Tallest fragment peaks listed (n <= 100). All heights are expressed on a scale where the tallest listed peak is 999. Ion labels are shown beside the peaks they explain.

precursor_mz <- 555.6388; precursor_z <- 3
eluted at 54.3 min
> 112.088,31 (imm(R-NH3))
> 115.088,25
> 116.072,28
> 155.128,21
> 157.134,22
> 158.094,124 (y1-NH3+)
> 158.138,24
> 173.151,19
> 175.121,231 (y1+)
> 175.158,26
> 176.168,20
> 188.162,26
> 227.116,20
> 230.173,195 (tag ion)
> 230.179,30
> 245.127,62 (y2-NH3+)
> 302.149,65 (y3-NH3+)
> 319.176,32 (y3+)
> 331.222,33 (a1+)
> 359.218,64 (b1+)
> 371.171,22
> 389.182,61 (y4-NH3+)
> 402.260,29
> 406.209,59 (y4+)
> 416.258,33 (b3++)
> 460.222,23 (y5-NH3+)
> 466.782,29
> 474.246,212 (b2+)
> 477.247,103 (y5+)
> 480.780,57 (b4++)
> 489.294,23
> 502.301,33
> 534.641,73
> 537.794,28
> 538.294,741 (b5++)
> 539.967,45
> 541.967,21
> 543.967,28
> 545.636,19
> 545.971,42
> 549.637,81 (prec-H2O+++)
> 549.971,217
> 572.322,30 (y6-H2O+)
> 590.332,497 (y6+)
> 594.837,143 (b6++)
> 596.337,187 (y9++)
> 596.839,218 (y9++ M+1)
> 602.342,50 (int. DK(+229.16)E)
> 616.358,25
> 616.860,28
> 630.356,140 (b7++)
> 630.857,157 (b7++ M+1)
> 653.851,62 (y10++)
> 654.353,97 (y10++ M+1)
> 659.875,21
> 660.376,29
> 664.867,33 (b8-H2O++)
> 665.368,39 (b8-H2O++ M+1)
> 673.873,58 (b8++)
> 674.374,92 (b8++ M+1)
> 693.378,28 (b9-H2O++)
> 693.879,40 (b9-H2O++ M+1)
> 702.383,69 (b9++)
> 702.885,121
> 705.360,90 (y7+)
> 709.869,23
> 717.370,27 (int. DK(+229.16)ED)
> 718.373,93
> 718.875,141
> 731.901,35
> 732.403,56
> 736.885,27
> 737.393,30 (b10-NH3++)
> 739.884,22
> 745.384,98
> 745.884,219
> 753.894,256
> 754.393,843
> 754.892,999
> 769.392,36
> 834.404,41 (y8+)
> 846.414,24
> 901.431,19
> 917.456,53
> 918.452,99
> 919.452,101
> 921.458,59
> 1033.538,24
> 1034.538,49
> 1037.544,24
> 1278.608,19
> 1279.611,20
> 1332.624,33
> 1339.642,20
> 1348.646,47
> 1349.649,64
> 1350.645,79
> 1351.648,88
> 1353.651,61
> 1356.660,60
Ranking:
* (+229.16)-EDK(+229.16)EDIASGSR, near certain
Chemical formula: C63[13C]8H119N17[15N]2O26 | Backbone bonds with an ion: 10 of 10 | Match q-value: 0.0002 | Organism: Desulfitobacterium hafniense | Precursor neutral mass: 1663.895 Da | Order not fixed by the main ion series: none

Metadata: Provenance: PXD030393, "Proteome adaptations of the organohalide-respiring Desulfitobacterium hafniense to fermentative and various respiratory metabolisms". Organism(s): Desulfitobacterium hafniense DCB-2. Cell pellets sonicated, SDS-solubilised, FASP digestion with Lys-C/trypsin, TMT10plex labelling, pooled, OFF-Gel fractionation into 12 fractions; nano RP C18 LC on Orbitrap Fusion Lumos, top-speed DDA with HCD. Sample conditions: strain: DCB-2; material: cells; extract: OFF-Gel peptide fraction; fraction: 01. Protease for the digest: trypsin. Which instrument and fragmentation? Orbitrap Fusion Lumos and HCD.